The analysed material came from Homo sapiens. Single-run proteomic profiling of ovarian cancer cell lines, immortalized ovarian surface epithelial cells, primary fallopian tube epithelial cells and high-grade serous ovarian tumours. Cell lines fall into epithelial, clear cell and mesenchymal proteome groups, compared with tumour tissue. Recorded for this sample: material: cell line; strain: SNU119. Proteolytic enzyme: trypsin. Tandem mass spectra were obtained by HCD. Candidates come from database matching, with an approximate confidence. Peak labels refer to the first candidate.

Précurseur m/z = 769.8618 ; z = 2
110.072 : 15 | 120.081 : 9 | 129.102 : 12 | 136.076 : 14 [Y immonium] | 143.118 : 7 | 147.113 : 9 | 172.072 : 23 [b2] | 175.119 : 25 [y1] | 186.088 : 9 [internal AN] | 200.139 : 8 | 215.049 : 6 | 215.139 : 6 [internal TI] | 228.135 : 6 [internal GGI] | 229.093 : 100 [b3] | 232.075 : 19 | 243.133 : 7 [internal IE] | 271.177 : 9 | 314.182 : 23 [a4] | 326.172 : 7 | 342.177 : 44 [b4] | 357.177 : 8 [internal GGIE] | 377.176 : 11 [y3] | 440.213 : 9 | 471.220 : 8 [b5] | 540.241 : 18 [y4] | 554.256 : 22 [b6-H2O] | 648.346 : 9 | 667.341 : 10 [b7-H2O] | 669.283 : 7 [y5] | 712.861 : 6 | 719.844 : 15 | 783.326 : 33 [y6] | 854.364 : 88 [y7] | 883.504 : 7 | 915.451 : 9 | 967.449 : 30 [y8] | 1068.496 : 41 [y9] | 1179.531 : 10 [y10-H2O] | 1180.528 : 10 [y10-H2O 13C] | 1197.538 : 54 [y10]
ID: [Carbamyl]-AGGIETIANEYSDR (secure, 99%)
Mods: carbamylation on the N-terminus; Calculated mass: 1537.7009 Da; Bond coverage: 11 of 13; Species: Homo sapiens; Order taken from the database: A1-G2, S12-D13